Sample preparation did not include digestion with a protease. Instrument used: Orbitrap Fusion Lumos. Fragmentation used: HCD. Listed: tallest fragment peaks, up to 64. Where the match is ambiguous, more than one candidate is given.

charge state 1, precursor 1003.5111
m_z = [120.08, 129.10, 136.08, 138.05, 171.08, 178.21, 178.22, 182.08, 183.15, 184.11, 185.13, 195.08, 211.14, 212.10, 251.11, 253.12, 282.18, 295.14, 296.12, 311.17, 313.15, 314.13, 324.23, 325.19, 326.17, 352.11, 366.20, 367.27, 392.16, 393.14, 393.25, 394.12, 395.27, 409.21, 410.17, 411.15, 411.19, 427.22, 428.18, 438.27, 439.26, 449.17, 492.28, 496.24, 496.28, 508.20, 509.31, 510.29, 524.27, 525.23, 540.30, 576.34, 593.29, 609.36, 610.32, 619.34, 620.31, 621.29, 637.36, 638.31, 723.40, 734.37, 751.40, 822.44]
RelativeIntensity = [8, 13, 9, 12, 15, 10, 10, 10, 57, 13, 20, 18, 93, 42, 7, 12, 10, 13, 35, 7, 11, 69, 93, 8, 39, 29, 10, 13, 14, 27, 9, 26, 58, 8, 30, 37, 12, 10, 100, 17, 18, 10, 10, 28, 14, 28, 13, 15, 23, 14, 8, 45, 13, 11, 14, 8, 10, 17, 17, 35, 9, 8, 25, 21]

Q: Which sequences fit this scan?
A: NPTDPLLAY - 99%

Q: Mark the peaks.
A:
imm Y	136.08
y1	182.08
a2	184.11
b2	212.10
y2	253.12
PTD-H2O internal	296.12
b3	313.15
PTD internal	314.13
PLL internal	324.23
DPL internal	326.17
y3	366.20
PLLA internal	395.27
b4-H2O	410.17
b4-NH3	411.15
PTDP internal	411.19
TDPL internal	427.22
b4	428.18
DPLL internal	439.26
b5-NH3	508.20
PTDPL internal	524.27
b5	525.23
y5	576.34
a6	610.32
b6-H2O	620.31
b6-NH3	621.29
PTDPLL internal	637.36
b6	638.31
a7	723.40
b7-NH3	734.37
b7	751.40
b8	822.44

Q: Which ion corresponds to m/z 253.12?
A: The annotation at m/z 253.12 is y2, which stands for the last 2 residues (AY), charge 1+.